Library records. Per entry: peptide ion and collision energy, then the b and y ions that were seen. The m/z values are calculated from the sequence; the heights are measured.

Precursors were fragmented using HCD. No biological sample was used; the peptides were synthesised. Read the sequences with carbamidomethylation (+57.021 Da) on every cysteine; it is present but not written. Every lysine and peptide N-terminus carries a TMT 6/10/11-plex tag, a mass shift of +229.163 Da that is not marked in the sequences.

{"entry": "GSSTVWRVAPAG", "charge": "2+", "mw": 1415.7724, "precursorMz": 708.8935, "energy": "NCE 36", "msms": [[147.076, 3, "y2"], [244.129, 85, "y3"], [287.192, 19, "b1"], [315.166, 20, "y4"], [374.224, 13, "b2"], [461.256, 8, "b3"], [502.280, 77, "b7²⁺"], [551.814, 20, "b8²⁺"], [562.303, 25, "b4"], [570.336, 8, "y6"], [587.333, 40, "b9²⁺"], [635.859, 12, "b10²⁺"], [661.372, 100, "b5"], [671.377, 15, "b11²⁺"], [756.415, 12, "y7"], [847.451, 21, "b6"], [855.484, 12, "y8"], [956.531, 9, "y9"], [1043.563, 10, "y10"], [1130.595, 13, "y11"], [1173.658, 7, "b9"]]}

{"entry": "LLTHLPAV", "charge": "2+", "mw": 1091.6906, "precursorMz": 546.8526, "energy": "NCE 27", "msms": [[189.123, 2, "y2"], [286.176, 100, "y3"], [347.726, 21, "b4²⁺"], [399.260, 7, "y4"], [404.268, 23, "b5²⁺"], [452.795, 7, "b6²⁺"], [456.338, 2, "b2"], [488.313, 22, "b7²⁺"], [557.386, 5, "b3"], [694.445, 25, "b4"], [807.529, 70, "b5"]]}

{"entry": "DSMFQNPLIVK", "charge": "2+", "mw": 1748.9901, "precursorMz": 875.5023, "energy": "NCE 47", "msms": [[345.197, 87, "b1"], [376.276, 69, "y1"], [432.229, 100, "b2"], [475.344, 37, "y2"], [563.270, 80, "b3"], [588.428, 15, "y3"], [701.512, 2, "y4"], [710.338, 38, "b4"], [798.565, 9, "y5"], [838.397, 28, "b5"], [912.608, 1, "y6"], [952.440, 27, "b6"], [1049.492, 3, "b7"], [1162.576, 2, "b8"]]}

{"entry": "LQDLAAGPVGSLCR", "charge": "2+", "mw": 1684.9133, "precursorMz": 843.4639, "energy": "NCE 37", "msms": [[175.119, 27, "y1"], [335.150, 6, "y2"], [343.254, 46, "b1"], [448.234, 4, "y3"], [471.313, 23, "b2"], [535.266, 4, "y4"], [586.340, 100, "b3"], [592.287, 10, "y5"], [691.356, 1, "y6"], [699.424, 30, "b4"], [770.461, 38, "b5"], [788.408, 13, "y7"], [841.498, 29, "b6"], [845.430, 27, "y8"], [898.520, 36, "b7"], [916.467, 24, "y9"], [987.504, 27, "y10"], [995.572, 2, "b8"], [1094.641, 6, "b9"], [1100.588, 60, "y11"], [1151.662, 4, "b10"], [1215.615, 16, "y12"], [1238.694, 3, "b11"], [1343.674, 21, "y13"], [1351.778, 1, "b12"]]}

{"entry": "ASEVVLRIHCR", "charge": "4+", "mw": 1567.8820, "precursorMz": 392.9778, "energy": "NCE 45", "msms": [[175.119, 53, "y1"], [236.608, 6, "y3²⁺"], [293.150, 3, "y4²⁺"], [301.207, 100, "b1"], [335.150, 21, "y2"], [371.200, 2, "y5²⁺"], [388.239, 90, "b2"], [427.743, 12, "y6²⁺"], [472.209, 25, "y3"], [477.277, 10, "y7²⁺"], [517.282, 65, "b3"], [526.811, 2, "y8²⁺"], [585.293, 25, "y4"], [616.350, 5, "b4"]]}

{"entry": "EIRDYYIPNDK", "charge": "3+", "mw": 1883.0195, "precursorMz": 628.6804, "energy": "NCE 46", "msms": [[314.703, 19, "b3²⁺"], [351.703, 3, "y4²⁺"], [359.213, 60, "b1"], [372.216, 100, "b4²⁺"], [376.276, 69, "y1"], [453.748, 14, "b5²⁺"], [472.297, 29, "b2"], [491.303, 23, "y2"], [535.279, 13, "b6²⁺"], [591.821, 1, "b7²⁺"], [605.346, 34, "y3"], [628.398, 9, "b3"], [702.398, 46, "y4"], [743.425, 19, "b4"], [815.482, 3, "y5"], [906.488, 10, "b5"], [1069.552, 11, "b6"]]}